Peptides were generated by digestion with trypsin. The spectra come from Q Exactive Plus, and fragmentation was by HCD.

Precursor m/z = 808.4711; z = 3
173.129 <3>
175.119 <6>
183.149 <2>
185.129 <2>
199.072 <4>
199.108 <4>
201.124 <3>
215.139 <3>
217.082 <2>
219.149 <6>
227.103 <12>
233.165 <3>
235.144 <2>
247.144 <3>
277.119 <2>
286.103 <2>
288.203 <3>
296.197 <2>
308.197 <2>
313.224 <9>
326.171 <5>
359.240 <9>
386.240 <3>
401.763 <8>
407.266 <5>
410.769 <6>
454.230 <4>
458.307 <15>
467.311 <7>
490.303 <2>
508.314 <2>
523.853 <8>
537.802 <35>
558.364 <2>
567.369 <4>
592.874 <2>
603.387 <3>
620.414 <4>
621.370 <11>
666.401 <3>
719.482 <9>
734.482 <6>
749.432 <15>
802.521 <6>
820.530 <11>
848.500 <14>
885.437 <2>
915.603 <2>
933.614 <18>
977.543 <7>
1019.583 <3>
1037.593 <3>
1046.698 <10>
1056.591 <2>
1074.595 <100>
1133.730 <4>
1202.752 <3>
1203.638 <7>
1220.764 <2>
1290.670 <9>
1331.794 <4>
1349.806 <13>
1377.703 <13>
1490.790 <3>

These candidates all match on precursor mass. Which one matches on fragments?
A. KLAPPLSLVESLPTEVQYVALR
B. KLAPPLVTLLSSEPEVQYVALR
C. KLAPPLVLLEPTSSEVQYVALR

Answer B: KLAPPLVTLLSSEPEVQYVALR.

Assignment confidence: 99%
Marked peaks:
- 173.129: int. VT-CO
- 175.119: y1
- 185.129: int. LA
- 199.072: int. SE-H2O
- 199.108: int. EP-CO
- 201.124: int. VT
- 215.139: int. TL
- 217.082: int. SE
- 227.103: int. EP
- 288.203: y2
- 296.197: b3-NH3
- 308.197: int. PPL
- 313.224: b3
- 326.171: int. PEV
- 359.240: y3
- 401.763: b8-H2O++
- 407.266: int. PPLV
- 410.769: b8++
- 454.230: int. PEVQ
- 458.307: y4
- 467.311: b9++
- 490.303: b5-NH3
- 508.314: int. PPLVT
- 523.853: b10++
- 537.802: y9++
- 558.364: b11-H2O++
- 567.369: b11++
- 603.387: b6-NH3
- 620.414: b6
- 621.370: y5
- 666.401: b13-H2O++
- 719.482: b7
- 749.432: y6
- 802.521: b8-H2O
- 820.530: b8
- 848.500: y7
- 915.603: b9-H2O
- 933.614: b9
- 977.543: y8
- 1046.698: b10
- 1056.591: y9-H2O
- 1074.595: y9
- 1133.730: b11
- 1202.752: b12-H2O
- 1203.638: y10
- 1220.764: b12
- 1290.670: y11
- 1331.794: b13-H2O
- 1349.806: b13
- 1377.703: y12
- 1490.790: y13